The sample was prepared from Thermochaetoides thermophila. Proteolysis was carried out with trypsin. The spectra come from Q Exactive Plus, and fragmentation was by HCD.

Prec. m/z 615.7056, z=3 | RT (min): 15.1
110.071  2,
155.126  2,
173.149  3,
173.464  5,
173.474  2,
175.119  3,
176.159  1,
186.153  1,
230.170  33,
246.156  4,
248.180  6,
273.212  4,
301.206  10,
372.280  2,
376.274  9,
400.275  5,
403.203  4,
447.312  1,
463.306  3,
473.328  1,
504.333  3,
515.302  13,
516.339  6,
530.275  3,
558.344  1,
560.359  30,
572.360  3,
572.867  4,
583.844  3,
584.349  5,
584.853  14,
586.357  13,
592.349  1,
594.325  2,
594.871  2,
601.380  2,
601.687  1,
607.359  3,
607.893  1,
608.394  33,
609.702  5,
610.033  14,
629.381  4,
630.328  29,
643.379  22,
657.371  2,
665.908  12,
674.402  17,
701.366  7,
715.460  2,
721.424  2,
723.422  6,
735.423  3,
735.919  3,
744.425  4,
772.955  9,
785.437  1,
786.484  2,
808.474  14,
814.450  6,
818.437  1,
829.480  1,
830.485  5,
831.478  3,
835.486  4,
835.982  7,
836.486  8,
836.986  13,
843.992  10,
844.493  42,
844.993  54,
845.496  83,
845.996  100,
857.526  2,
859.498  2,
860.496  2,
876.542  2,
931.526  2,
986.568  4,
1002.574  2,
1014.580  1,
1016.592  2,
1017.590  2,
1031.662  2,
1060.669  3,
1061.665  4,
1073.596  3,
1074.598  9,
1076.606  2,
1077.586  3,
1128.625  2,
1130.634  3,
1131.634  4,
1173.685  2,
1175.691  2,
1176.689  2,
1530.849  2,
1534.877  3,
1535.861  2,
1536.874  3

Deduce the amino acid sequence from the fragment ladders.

The precursor at m/z 615.7056, charge 3+, has a neutral mass of 1844.095 Da.

y series, read from the C-terminus, starting from water plus a proton (19.018):
y1 376.274: +357.256 = K(+229.16)
y2 463.306: +87.032 = S
y3 560.359: +97.053 = P
y4 674.402: +114.043 = N
y5 1031.662: +357.260 = K(+229.16)
MH+ - last y ion: 813.44 = a stretch that the mass alone does not identify

Reading the b ions from the N-terminus, with a proton (1.007) as the start:
b1 301.206: +300.199 = A with the terminal +229.16
b2 400.275: +99.069 = V
b3 515.302: +115.027 = D
b4 630.328: +115.026 = D
b5 701.366: +71.038 = A
b6 814.450: +113.084 = L/I

Assigned peptide (+229.16)-AVDDALK(+229.16)NPSK(+229.16), theoretical mass 1844.098 Da. Note that the steps do not separate L from I.

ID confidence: 0.99
Peak assignments: 230.17 -> tag ion, 273.21 -> a(1), 301.21 -> b(1), 372.28 -> a(2), 376.27 -> y(1), 400.28 -> b(2), 463.31 -> y(2), 515.30 -> b(3), 516.34 -> y(5)^2, 560.36 -> y(3), 586.36 -> b(7)^2, 608.39 -> y(7)^2, 609.70 -> prec-18^3, 610.03 -> prec-17^3, 630.33 -> b(4), 643.38 -> b(8)^2, 657.37 -> y(4)-17, 665.91 -> y(8)^2, 674.40 -> y(4), 701.37 -> b(5), 723.42 -> y(9)^2, 735.42 -> b(10)^2, 735.92 -> b(10)^2 iso1, 772.96 -> y(10)^2, 814.45 -> b(6), 1031.66 -> y(5)